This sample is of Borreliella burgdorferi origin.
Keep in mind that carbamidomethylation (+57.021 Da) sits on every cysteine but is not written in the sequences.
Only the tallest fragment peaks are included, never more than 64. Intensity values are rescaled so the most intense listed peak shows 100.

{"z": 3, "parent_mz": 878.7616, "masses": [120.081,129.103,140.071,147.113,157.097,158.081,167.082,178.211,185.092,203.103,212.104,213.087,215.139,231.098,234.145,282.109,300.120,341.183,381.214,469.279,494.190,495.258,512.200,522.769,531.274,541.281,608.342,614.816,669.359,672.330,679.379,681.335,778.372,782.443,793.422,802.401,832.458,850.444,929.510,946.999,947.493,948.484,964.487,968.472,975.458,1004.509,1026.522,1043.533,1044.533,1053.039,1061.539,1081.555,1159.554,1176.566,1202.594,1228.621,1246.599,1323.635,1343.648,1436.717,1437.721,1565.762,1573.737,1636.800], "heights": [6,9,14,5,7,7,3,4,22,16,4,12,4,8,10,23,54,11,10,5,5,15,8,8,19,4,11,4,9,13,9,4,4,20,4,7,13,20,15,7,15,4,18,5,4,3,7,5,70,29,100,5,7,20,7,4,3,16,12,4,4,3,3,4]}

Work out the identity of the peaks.
147.11 = y1; 234.15 = y2; 381.21 = y3; 495.26 = y4; 608.34 = y5; 679.38 = y6; 793.42 = y7; 850.44 = y8; 964.49 = y9; 1061.54 = y10; 531.27 = y10++; 1176.57 = y11; 1323.64 = y12; 1436.72 = y13; 1565.76 = y14; 1636.80 = y15; 947.00 = y17++; 1004.51 = y18++; 1053.04 = y19++; 1202.59 = y22++; 231.10 = b2; 1573.74 = b14; 129.10 = y1-H2O; 1043.53 = y10-H2O; 213.09 = b2-H2O; 512.20 = b5-H2O; 778.37 = b14-H2O++; 203.10 = a2; 157.10 = internal PS-CO; 167.08 = internal PS-H2O; 185.09 = internal PS; 212.10 = internal PN; 282.11 = internal PSD-H2O; 300.12 = internal PSD; 341.18 = internal PN[Deamidated]K; 469.28 = internal PN[Deamidated]KK; 669.36 = internal PN[Deamidated]KKAE; 120.08 = F immonium; 947.49 = y17++ iso1; 1437.72 = y13 iso1

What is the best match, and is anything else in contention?
ETPSDPN[Deamidated]KKAEIFDPNGNALNFSK
Match confidence: 99%
Could also be: nothing close